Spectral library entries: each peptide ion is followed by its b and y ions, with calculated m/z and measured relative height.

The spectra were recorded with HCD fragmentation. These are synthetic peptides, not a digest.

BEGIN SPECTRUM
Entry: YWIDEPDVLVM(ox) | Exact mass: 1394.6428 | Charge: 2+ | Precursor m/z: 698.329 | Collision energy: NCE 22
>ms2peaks
[166.053, 100] [y1];
[265.122, 56] [y2];
[350.150, 20] [b2];
[378.206, 25] [y3];
[463.234, 7] [b3];
[477.274, 3] [y4];
[578.261, 6] [b4];
[689.354, 44] [y6];
[707.304, 23] [b5];
[818.396, 3] [y7];
[919.383, 4] [b7];
[933.423, 5] [y8];
[1018.452, 32] [b8];
[1046.507, 9] [y9];
[1131.536, 39] [b9];
[1230.604, 42] [b10]
END SPECTRUM

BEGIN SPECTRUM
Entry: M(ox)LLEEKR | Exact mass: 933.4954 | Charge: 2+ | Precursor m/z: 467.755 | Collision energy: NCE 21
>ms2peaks
[175.119, 28] [y1];
[261.127, 59] [b2];
[303.214, 50] [y2];
[374.211, 27] [b3];
[561.299, 58] [y4];
[632.296, 38] [b5];
[674.383, 100] [y5];
[787.467, 16] [y6]
END SPECTRUM

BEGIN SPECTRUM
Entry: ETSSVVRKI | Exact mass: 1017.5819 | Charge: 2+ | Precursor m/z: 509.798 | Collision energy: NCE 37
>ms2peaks
[132.102, 3] [y1];
[231.098, 11] [b2];
[258.187, 1] [y4^2];
[260.197, 9] [y2];
[307.721, 7] [y5^2];
[318.130, 1] [b3];
[351.237, 12] [y6^2];
[394.753, 15] [y7^2];
[405.162, 1] [b4];
[416.298, 26] [y3];
[444.251, 11] [b8^2];
[445.277, 6] [y8^2];
[515.366, 80] [y4];
[614.435, 48] [y5];
[701.467, 62] [y6];
[759.400, 2] [b7];
[788.499, 100] [y7];
[887.495, 5] [b8];
[889.547, 9] [y8]
END SPECTRUM

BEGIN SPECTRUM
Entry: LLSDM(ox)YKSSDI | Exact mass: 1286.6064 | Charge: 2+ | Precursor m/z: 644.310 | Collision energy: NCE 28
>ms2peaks
[132.102, 16] [y1];
[227.175, 64] [b2];
[247.129, 16] [y2];
[314.207, 6] [b3];
[334.161, 3] [y3];
[421.193, 3] [y4];
[429.234, 3] [b4];
[430.197, 5] [y7^2];
[487.710, 3] [y8^2];
[531.226, 7] [y9^2];
[549.288, 21] [y5];
[578.763, 13] [b10^2];
[587.768, 11] [y10^2];
[712.351, 20] [y6];
[739.333, 4] [b6];
[859.387, 16] [y7];
[954.460, 2] [b8];
[974.414, 13] [y8];
[1041.492, 3] [b9];
[1061.446, 100] [y9];
[1156.519, 10] [b10];
[1174.530, 12] [y10]
END SPECTRUM

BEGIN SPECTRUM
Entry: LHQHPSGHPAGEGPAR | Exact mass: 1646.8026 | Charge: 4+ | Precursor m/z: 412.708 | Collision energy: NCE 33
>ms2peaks
[172.108, 7] [y3^2];
[175.119, 17] [y1];
[234.122, 14] [b6^3];
[246.156, 7] [y2];
[251.150, 44] [b2];
[258.638, 5] [b4^2];
[298.816, 12] [b8^3];
[343.209, 15] [y3];
[377.696, 67] [y8^2];
[378.188, 35] [y12^3];
[379.209, 17] [b3];
[400.230, 59] [y4];
[446.225, 6] [y9^2];
[447.720, 41] [b8^2];
[512.247, 15] [y15^3];
[516.268, 14] [b4];
[518.252, 14] [y11^2];
[529.273, 11] [y5];
[566.778, 23] [y12^2];
[586.294, 100] [y6];
[657.331, 63] [y7];
[754.384, 80] [y8];
[757.374, 10] [b7]
END SPECTRUM

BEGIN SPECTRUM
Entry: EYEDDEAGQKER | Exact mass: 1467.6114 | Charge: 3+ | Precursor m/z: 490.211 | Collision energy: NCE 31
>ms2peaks
[175.119, 13] [y1];
[304.162, 10] [y2];
[309.172, 11] [y5^2];
[344.690, 30] [y6^2];
[409.212, 23] [y7^2];
[432.257, 4] [y3];
[466.725, 45] [y8^2];
[524.239, 100] [y9^2];
[588.760, 86] [y10^2];
[617.337, 30] [y5];
[670.292, 10] [y11^2];
[688.374, 19] [y6];
[817.416, 5] [y7]
END SPECTRUM

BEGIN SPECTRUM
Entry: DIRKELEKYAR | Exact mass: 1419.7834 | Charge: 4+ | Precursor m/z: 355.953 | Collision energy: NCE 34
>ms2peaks
[175.119, 44] [y1];
[193.113, 1] [b3^2];
[205.113, 8] [y3^2];
[246.156, 95] [y2];
[269.161, 12] [y4^2];
[321.682, 9] [b5^2];
[333.682, 3] [y5^2];
[338.198, 1] [b8^3];
[378.224, 7] [b6^2];
[385.219, 7] [b3];
[390.224, 10] [y6^2];
[392.552, 11] [b9^3];
[398.231, 22] [y9^3];
[409.219, 100] [y3];
[435.926, 12] [y10^3];
[442.745, 4] [b7^2];
[454.745, 2] [y7^2];
[506.793, 4] [b8^2];
[513.314, 7] [b4];
[518.793, 2] [y8^2];
[537.314, 28] [y4];
[588.325, 1] [b9^2];
[596.844, 1] [y9^2];
[642.357, 9] [b5];
[666.357, 12] [y5];
[755.441, 3] [b6];
[779.441, 3] [y6];
[884.484, 4] [b7];
[908.484, 1] [y7]
END SPECTRUM